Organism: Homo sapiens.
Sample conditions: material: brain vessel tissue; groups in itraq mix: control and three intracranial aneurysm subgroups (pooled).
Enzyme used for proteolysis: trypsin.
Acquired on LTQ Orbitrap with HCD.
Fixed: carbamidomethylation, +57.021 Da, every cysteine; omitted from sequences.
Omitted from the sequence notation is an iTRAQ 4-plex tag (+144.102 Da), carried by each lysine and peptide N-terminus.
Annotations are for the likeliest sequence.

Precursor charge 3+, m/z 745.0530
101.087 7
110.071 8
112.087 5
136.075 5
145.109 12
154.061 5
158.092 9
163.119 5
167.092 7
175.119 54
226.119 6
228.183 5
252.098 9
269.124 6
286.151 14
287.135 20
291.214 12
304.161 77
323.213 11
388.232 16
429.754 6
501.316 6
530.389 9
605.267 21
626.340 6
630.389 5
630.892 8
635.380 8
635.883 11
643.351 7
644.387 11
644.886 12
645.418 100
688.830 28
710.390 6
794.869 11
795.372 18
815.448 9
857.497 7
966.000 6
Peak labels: y1 +R at 175.119, y2 +E at 304.161, y4 +WD at 605.267, y10 2+ at 688.830, y12 2+ +PD at 794.869, b2 +IK at 530.389, b3 +D at 645.418, b3 2+ at 323.213, b5 +PD at 857.497, b8 2+ +ASK at 644.387, y1-NH3 at 158.092, y2-H2O at 286.151, y2-NH3 at 287.135, b8-H2O 2+ at 635.380, internal-KD at 388.232, internal-PDASK at 643.351, immonium R-NH3 at 112.087, whole tag at 145.109, b8-H2O 2+ 13C at 635.883, b8 2+ 13C at 644.886, y12 2+ 13C at 795.372
Proposed peptide: IKDPDASKPEDWDER
Confidence in the match: 99%
Mods: only the fixed ones; Chemical formula: C89[13C]9H153N24[15N]3O32; Theoretical neutral mass: 2232.1388 Da; Matched intensity: 78%; Species: Homo sapiens; Observed mass: 2232.137 Da